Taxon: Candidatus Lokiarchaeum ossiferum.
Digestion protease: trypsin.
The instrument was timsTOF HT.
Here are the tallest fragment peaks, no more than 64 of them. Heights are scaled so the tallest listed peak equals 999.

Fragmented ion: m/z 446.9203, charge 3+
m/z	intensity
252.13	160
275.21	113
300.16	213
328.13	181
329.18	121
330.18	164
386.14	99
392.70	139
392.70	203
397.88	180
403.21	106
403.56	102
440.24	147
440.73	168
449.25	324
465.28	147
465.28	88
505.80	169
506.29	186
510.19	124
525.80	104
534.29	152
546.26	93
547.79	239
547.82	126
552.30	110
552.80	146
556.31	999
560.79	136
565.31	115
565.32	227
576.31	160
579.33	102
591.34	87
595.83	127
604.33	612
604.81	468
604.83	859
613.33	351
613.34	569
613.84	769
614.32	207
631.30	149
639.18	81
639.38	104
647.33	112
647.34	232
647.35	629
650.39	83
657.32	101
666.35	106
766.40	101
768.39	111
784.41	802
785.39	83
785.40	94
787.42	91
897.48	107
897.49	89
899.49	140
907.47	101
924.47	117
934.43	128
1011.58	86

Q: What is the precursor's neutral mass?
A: Mass (neutral) 1337.739 Da, computed as (m/z − 1.00728) × 3.

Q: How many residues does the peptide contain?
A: 12 amino acid residues.

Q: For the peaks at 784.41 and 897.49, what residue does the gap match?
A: Observed difference: 113.08. Matching residue: leucine or isoleucine (L/I). Residue mass: 113.08.

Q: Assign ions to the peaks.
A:
ion	m/z
y2 +KK	275.21
y6	647.35
y7 +H	784.41
y7(2+)	392.70
y8 +I	897.49
y8(2+)	449.25
y9(2+) +L	505.80
y10(2+) +T	556.31
y11(2+) +N	613.33
b3 +INT	329.18
y7-18	766.40
y8-18(2+)	440.24
y8-17(2+)	440.73
y10-17(2+)	547.79
y11-18(2+)	604.33
y11-17(2+)	604.83
int. TLIH	465.28

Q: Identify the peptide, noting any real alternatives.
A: INTLIHSNGNKK
Certainty: 99%

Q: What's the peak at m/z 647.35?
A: Identity of m/z 647.35: y6 - the last 6 residues (SNGNKK), charge 1+.

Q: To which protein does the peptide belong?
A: Large ribosomal subunit protein uL23 (rpl23, A0ABY6HVP3), residues 56 to 67.